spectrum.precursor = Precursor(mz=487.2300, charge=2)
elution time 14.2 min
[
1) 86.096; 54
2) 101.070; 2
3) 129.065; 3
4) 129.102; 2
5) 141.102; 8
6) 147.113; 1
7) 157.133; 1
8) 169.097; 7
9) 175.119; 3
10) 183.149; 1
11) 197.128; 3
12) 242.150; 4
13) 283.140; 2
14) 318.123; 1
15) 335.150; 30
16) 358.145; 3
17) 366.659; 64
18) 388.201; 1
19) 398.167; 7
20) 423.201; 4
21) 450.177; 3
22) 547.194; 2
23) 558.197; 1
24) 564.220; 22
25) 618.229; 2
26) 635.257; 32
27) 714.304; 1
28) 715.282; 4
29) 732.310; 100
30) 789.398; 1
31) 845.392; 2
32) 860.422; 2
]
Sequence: GALPANDC(+57.02)R
ID confidence: 0.99
Modifications: carbamidomethylation on C8; Share of listed intensity explained: 97%; Bonds covered: 7 of 8; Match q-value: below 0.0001; Residues the ladder does not order: G1-A2
Peak identities:
[
1) 86.096; 54 imm(L/I)
2) 101.070; 2 a2+
3) 129.065; 3 b2+
4) 129.102; 2 ?
5) 141.102; 8 internal PA-CO
6) 147.113; 1 ?
7) 157.133; 1 ?
8) 169.097; 7 internal PA
9) 175.119; 3 y1+
10) 183.149; 1 ?
11) 197.128; 3 ?
12) 242.150; 4 b3+
13) 283.140; 2 internal PAN
14) 318.123; 1 y2-NH3+
15) 335.150; 30 y2+
16) 358.145; 3 y6-NH3++
17) 366.659; 64 y6++
18) 388.201; 1 ?
19) 398.167; 7 internal PAND
20) 423.201; 4 y7++
21) 450.177; 3 y3+
22) 547.194; 2 y4-NH3+
23) 558.197; 1 internal PANDC(+57.02)
24) 564.220; 22 y4+
25) 618.229; 2 y5-NH3+
26) 635.257; 32 y5+
27) 714.304; 1 y6-H2O+
28) 715.282; 4 y6-NH3+
29) 732.310; 100 y6+
30) 789.398; 1 ?
31) 845.392; 2 y7+
32) 860.422; 2 ?
]

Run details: Origin (species): Toxoplasma gondii ME49. Sample details: strain: ME49; extract: in-gel tryptic digest. Proteins were subjected to digestion with trypsin. What were the spectra measured on? Orbitrap Eclipse.